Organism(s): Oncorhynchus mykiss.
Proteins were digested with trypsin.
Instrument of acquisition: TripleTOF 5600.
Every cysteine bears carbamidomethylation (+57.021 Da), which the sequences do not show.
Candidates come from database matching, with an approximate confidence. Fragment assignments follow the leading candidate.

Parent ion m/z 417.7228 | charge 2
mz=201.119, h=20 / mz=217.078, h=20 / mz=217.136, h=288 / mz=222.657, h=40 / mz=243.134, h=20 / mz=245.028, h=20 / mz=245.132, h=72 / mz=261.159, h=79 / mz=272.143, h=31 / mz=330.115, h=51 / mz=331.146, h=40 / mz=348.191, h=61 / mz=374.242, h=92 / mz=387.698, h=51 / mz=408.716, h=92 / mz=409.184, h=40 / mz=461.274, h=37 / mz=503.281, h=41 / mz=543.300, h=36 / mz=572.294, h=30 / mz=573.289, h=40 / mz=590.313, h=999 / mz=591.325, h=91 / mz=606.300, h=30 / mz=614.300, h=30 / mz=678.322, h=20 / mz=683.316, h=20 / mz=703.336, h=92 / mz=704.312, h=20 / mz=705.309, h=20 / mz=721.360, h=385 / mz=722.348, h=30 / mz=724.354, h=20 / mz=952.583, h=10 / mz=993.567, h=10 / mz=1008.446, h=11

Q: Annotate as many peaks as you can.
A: 217.136 a2, 243.134 internal EL, 245.132 b2, 261.159 y2, 374.242 y3, 408.716 parent-H2O^2, 503.281 y4, 572.294 y5-H2O, 573.289 y5-NH3, 590.313 y5, 703.336 y6-H2O, 721.360 y6

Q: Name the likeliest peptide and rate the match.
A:
1. LMSELNK (confident)

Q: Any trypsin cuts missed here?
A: Missed sites: 0.

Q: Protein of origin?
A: Leukocyte elastase inhibitor (LOC100136251, A0A8C7R931), residues 105 to 111 (not unique: other genes encoding it, 1).

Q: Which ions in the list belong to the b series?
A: b2.